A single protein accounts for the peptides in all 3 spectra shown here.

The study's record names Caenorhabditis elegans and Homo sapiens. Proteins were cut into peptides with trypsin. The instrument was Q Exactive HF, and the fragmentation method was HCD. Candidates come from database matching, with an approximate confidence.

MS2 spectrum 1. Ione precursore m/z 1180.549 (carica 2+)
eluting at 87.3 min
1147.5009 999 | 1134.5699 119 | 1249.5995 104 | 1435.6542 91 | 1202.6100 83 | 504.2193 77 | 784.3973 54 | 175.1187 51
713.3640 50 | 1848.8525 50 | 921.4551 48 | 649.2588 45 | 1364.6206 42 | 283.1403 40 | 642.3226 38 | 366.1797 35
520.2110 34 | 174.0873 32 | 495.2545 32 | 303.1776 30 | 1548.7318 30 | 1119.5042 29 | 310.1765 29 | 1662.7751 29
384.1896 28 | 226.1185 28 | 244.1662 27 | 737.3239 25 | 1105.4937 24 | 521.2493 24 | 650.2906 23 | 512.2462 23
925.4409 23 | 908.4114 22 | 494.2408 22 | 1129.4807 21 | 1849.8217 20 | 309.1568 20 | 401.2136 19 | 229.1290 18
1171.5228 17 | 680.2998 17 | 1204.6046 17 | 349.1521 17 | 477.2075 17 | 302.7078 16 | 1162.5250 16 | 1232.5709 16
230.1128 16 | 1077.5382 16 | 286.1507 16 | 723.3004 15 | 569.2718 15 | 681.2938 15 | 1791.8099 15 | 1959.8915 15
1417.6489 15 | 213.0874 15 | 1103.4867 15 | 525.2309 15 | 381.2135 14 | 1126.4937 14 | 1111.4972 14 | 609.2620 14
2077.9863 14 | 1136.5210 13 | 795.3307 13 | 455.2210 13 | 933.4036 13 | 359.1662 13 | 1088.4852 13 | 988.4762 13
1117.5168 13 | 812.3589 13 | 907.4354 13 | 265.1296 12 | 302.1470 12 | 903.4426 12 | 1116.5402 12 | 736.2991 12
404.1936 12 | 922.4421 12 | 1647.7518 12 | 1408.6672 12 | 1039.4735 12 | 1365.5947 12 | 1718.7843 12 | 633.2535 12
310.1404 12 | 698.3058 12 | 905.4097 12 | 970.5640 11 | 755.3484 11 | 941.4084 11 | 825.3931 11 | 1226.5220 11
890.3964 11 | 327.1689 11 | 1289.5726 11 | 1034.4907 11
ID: GPQTQGENIADN(deam)GGVHAAFNAYK
Probability correct: 0.99
Matched peaks: b(3)-H2O (265.1296), b(3) (283.1403), int PQT-H2O (309.1568), y(2) (310.1765), int PQT (327.1689), int NAY (349.1521), b(4)-H2O (366.1797), y(3) (381.2135), b(4) (384.1896), int AAFN (404.1936), int PQTQ (455.2210), b(5)-H2O (494.2408), y(4) (495.2545), b(5) (512.2462), b(6) (569.2718), y(5) (642.3226), b(7)-H2O (680.2998), b(7)-NH3 (681.2938), b(7) (698.3058), y(6) (713.3640), y(7) (784.3973), b(8)-NH3 (795.3307), b(8) (812.3589), b(9)-H2O (907.4354), b(9)-NH3 (908.4114), y(8) (921.4551), b(9) (925.4409), y(20)^2 (1039.4735), y(10) (1077.5382), b(11) (1111.4972), y(11) (1134.5699), precursor-H2O^2 (1171.5228), b(12) (1226.5220), y(12)-NH3 (1232.5709), y(12) (1249.5995), y(13) (1364.6206), y(14)-H2O (1417.6489), y(14) (1435.6542), y(15) (1548.7318), b(17) (1647.7518), y(16) (1662.7751), b(18) (1718.7843), y(17) (1791.8099), y(18) (1848.8525), y(19)-NH3 (1959.8915), y(20) (2077.9863)

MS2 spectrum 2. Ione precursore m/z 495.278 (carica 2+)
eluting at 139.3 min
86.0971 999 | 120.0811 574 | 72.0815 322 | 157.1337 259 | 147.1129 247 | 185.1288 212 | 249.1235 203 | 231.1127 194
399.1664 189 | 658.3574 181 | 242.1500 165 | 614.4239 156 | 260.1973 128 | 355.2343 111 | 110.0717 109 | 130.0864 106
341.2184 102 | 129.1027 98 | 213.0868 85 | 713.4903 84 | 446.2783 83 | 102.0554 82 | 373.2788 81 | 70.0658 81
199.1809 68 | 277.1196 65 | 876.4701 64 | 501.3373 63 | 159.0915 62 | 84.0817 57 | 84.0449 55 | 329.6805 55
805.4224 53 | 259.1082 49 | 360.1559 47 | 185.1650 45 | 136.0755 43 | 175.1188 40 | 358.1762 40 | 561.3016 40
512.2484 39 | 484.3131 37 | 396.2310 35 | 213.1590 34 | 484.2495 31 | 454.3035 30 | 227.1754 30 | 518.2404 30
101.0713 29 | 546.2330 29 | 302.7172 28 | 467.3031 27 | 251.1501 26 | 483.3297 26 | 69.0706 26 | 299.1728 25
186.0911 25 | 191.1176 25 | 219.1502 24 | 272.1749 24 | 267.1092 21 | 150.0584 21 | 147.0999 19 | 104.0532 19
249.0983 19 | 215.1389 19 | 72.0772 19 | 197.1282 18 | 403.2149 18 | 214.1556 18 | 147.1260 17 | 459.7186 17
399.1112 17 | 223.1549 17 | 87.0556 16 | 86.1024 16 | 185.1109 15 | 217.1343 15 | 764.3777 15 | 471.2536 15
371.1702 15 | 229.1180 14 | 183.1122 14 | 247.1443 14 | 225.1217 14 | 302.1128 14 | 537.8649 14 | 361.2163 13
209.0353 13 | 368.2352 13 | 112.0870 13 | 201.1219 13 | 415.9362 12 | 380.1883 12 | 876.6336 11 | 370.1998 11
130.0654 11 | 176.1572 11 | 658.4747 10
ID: IAFPDWIK
Probability correct: 0.99
Matched peaks: P immonium (70.0658), K-NH3 immonium (84.0817), L/I immonium (86.0971), F immonium (120.0811), y(1)-H2O (129.1027), y(1)-NH3 (130.0864), y(1) (147.1129), a(2) (157.1337), W immonium (159.0915), b(2) (185.1288), int PD (213.0868), y(2) (260.1973), int DW (302.1128), y(5)^2 (329.6805), int FPD (360.1559), int PDW (399.1664), y(6)^2 (403.2149), y(3) (446.2783), int PDWI (512.2484), int FPDW (546.2330), y(4) (561.3016), y(5) (658.3574), y(6) (805.4224), y(7) (876.4701)

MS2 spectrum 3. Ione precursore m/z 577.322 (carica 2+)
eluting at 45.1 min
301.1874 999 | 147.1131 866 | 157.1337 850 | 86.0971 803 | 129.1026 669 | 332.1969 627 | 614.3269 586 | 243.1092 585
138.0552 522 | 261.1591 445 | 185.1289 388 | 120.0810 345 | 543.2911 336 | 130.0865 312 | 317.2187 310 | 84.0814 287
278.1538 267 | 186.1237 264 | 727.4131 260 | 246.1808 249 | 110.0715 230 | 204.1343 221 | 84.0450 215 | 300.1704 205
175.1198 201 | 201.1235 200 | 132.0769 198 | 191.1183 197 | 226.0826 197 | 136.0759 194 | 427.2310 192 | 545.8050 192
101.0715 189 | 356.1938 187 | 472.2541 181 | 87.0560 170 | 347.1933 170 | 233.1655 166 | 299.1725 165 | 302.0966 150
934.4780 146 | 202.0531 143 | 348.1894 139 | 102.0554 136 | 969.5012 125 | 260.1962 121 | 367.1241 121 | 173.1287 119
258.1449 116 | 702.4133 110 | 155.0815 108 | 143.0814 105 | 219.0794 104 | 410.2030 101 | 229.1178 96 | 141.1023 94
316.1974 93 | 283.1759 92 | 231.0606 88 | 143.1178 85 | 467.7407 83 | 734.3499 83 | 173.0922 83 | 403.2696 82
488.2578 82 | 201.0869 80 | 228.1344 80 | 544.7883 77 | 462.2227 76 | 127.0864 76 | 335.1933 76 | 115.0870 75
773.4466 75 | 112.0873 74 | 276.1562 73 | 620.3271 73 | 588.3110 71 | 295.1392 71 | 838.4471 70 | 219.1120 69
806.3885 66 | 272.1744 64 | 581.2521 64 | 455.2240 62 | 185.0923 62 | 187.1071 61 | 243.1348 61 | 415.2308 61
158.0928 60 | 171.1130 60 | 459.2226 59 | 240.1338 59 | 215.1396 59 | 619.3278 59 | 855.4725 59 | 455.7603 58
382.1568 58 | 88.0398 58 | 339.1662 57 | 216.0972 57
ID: AINQLAAGNPGK
Probability correct: 0.99
Matched peaks: Q-NH3 immonium (84.0450), K-NH3 immonium (84.0814), L/I immonium (86.0971), N immonium (87.0560), Q immonium (101.0715), y(1)-H2O (129.1026), y(1)-NH3 (130.0865), y(1) (147.1131), a(2) (157.1337), b(2) (185.1289), y(2)-H2O (186.1237), y(2)-NH3 (187.1071), y(2) (204.1343), int AGN (243.1092), y(3)-H2O (283.1759), b(3) (299.1725), y(3) (301.1874), int INQ (356.1938), b(4)-NH3 (410.2030), y(4) (415.2308), b(4) (427.2310), y(5)-NH3 (455.2240), y(5) (472.2541), y(6) (543.2911), y(7) (614.3269), y(8) (727.4131), y(9)-NH3 (838.4471), y(9) (855.4725)

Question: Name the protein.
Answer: Peptidase_M13_N domain-containing protein (nep-17, O45569, Caenorhabditis elegans).